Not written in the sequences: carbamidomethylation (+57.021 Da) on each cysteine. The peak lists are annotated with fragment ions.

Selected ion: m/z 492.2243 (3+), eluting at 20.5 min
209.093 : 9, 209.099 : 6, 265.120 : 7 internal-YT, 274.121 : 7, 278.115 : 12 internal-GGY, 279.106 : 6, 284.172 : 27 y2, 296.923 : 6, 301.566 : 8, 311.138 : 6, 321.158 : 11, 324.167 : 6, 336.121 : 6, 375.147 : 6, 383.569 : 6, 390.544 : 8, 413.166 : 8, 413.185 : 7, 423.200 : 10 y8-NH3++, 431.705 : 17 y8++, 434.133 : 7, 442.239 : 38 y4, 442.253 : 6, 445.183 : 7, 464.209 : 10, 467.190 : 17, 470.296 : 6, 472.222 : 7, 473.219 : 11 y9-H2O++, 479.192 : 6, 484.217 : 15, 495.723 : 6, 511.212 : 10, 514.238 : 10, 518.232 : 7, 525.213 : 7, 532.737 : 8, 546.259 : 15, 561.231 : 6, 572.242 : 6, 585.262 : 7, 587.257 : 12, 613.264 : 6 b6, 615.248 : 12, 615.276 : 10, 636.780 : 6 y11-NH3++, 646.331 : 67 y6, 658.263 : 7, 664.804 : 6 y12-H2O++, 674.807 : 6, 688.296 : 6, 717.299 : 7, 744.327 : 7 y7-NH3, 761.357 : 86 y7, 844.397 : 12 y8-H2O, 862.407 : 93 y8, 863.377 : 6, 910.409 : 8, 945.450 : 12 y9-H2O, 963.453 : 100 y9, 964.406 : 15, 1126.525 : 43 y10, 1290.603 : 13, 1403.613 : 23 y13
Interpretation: AGGYYTTDGFSAHK (0.99)
Modified residues: none
Calculated monoisotopic mass: 1473.6525 Da
Precursor mass error: -0.9 ppm
Intensity explained: 61%
Cleavages seen: 8 of 13
Protein match: Vitamin B12 receptor (CCNA_01826, A0A0H3C7I0)
Position in protein: 207-220
Precursor neutral mass: 1473.651 Da
Cleavage: one end was not made by the enzyme
Order not shown by the fragments: G2-Y4, G9-F10, S11-A12, H13-K14

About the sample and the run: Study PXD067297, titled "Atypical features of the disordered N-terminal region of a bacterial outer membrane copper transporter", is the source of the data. The material is from Caulobacter vibrioides NA1000. Peptides were generated by digestion with trypsin. The spectra were recorded on timsTOF Pro.